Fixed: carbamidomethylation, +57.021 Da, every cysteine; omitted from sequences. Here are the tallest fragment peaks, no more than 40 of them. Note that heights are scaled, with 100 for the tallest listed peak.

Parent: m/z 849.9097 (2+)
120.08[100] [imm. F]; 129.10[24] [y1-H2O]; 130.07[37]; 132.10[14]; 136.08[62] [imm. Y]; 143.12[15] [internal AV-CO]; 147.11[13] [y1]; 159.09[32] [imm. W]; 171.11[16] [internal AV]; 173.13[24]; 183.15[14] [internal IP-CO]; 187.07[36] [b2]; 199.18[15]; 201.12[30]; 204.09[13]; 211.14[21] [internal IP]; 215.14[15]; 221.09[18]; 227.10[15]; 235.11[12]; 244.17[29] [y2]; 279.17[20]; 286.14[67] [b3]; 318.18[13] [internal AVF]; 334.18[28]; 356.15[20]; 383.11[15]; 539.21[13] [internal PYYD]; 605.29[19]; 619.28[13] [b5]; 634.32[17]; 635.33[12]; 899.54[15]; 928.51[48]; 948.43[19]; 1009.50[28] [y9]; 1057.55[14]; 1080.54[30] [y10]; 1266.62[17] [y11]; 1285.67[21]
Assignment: DAVFWAGGPYYDIPK (prob. 99%)
Modified residues: none
Chemical formula: C83H111N17O22
Calculated mass: 1697.8090 Da
Explained intensity: 55%
Cleavages seen: 7 of 14
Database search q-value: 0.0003
Observed mass: 1697.805 Da

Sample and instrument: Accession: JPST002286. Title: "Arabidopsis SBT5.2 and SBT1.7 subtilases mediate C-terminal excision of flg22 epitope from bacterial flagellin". Experimental condition: organism: Arabidopsis thaliana; strain: Columbia; material: leaf apoplastic fluid; genotype: wild type; extract: Lys-C/trypsin digest. Proteolytic enzyme: trypsin. Note that the data were acquired on Q Exactive with HCD fragmentation.